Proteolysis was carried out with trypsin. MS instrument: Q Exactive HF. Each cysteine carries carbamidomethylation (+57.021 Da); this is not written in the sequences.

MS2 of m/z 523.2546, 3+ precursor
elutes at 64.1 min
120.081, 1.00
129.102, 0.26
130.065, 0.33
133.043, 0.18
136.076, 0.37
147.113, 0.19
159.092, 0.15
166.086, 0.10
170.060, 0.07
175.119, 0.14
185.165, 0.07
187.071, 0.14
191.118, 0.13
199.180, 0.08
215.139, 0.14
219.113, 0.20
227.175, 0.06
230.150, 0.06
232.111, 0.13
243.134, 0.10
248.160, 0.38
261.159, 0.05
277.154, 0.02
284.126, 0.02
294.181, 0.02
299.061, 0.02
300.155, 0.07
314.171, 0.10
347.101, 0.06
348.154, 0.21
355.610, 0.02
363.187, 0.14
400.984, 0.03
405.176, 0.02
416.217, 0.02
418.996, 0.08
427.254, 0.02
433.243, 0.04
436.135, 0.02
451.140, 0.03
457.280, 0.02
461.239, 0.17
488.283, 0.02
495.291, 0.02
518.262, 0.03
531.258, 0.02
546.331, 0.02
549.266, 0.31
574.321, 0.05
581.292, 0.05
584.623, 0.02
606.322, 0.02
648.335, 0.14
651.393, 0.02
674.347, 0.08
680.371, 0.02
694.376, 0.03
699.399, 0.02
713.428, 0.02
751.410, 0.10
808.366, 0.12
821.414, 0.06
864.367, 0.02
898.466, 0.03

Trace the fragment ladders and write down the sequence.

For the precursor at m/z 523.2546 in charge state 3+, the neutral mass is 1566.742 Da.

Here is the y series, read from the C-terminus and starting from water plus a proton (19.018):
y1 147.113: +128.095 = K
y2 248.160: +101.047 = T
y3 363.187: +115.027 = D
y4 549.266: +186.079 = W
y5 648.335: +99.069 = V
y6 808.366: +160.031 = C(+57.02)
Subtract the last y ion from the whole peptide (MH+): 759.38 = an open gap

Reading from the N-terminal end, the b series starts at a proton (1.007):
b2 219.113: +218.106 = a gap that may be A + F (this step gives no order)
b3 348.154: +129.041 = E
b4 461.239: +113.085 = L/I
b5 574.321: +113.082 = L/I

Given the precursor mass, the b ion at 574.321 and the y ion at 808.366 break bonds that are 186.07 apart: a gap that may be W, or A + D, or E + G (this step gives no order)

Partial sequence: <218.106>ELL<186.07>CVWDTK. Mass does not tell L from I, so L stands for either.

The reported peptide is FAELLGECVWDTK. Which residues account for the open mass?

218.106 Da is FA, whose residues add up to 218.106.
186.07 Da is GE, whose residues add up to 186.064.
Whole peptide: calculated 1566.739 Da, measured 1566.742.

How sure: near certain, 99%
What each peak is:
y1: 147.113
y2: 248.160
y3: 363.187
y4: 549.266
y5: 648.335
y6: 808.366
b2: 219.113
b3: 348.154
b4: 461.239
b5: 574.321
y1-18: 129.102
y2-18: 230.150
y4-18: 531.258
a2: 191.118
a4: 433.243
a5: 546.331
GE internal: 187.071
LL-28 internal: 199.180
EL-28 internal: 215.139
LL internal: 227.175
EL internal: 243.134
LGE internal: 300.155
AEL internal: 314.171
GEC internal: 347.101
AELL internal: 427.254
imm(F): 120.081
imm(C(cam)): 133.043
imm(W): 159.092